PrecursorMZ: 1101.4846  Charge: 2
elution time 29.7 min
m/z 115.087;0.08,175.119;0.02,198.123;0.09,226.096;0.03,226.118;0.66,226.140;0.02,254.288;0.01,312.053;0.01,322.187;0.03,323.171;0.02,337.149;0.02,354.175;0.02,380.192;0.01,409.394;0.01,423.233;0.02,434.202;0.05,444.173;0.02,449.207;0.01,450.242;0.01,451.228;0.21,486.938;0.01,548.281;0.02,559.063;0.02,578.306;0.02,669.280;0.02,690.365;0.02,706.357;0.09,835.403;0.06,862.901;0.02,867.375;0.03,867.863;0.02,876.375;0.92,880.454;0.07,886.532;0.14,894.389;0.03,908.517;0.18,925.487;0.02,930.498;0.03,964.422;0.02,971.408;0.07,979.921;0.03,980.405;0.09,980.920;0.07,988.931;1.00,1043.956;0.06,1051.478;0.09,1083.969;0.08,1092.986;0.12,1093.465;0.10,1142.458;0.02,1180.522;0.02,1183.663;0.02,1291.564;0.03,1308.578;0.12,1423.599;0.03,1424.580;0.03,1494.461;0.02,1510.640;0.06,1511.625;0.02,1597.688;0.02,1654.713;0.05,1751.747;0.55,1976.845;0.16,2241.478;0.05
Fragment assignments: 175.119 = y1; 198.123 = a2; 226.118 = b2; 322.187 = y2; 323.171 = b3; 354.175 = int QPQ; 380.192 = int PQPG; 423.233 = a4; 434.202 = b4-NH3; 444.173 = int PGSSD; 450.242 = y3; 451.228 = b4; 548.281 = b5; 578.306 = y4; 706.357 = y5; 835.403 = y6; 867.375 = y15-H2O 2+; 867.863 = y15-NH3 2+; 876.375 = y15 2+; 894.389 = b9; 979.921 = y17-H2O 2+; 988.931 = y17 2+; 1043.956 = y18-H2O 2+; 1051.478 = y8; 1092.986 = precursor-NH3 2+; 1180.522 = y9; 1291.564 = y10-NH3; 1308.578 = y10; 1423.599 = y11; 1510.640 = y12; 1751.747 = y15; 1976.845 = y17
Best hit: PQPQPGSSDQESEEQQQFR
How sure: secure
Modifications: none | Monoisotopic mass: 2200.9621 Da | Mass error: -3.4 ppm | Matched intensity: 77% | Cleavages seen: 15 of 18 | Organism: Homo sapiens | Order taken from the database: P1-Q2, G6-S7, S12-E13

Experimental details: Species: Homo sapiens. The experiment used HCD for fragmentation.